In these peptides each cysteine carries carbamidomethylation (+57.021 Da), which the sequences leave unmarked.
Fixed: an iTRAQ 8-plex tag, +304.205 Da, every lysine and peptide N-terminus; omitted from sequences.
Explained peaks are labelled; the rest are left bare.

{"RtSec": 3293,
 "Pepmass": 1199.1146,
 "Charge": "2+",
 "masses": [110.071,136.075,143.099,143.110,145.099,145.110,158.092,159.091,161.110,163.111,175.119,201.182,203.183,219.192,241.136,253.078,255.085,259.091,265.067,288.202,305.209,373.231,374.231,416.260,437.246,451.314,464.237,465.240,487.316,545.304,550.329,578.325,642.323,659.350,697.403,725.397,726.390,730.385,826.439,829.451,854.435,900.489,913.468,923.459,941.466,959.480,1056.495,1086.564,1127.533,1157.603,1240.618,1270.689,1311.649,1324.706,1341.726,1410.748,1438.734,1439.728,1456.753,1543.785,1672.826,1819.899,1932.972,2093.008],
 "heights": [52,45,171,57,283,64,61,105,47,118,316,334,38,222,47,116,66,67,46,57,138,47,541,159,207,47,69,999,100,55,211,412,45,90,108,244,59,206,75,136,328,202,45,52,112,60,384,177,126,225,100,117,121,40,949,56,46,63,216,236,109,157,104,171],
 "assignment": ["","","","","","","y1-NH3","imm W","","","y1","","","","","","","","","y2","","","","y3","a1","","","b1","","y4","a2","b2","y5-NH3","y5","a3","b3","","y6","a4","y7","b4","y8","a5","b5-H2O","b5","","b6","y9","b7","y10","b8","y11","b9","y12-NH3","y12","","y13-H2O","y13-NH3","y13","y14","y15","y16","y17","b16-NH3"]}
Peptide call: CIFESN(deam)AIAWAVANEQLR (high)
Modified residues: deamidation on N6
Monoisotopic mass: 2396.2101 Da
Mass error: +1.9 ppm
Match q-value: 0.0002
Observed mass: 2396.215 Da
Order not shown by the fragments: none

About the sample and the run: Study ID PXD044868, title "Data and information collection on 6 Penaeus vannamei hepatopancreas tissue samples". Sample origin: Penaeus vannamei. Sample details: material: hepatopancreas; treatment: white spot syndrome virus infection; time: 12 h post infection. Digestion: trypsin. Data acquired on Q Exactive HF.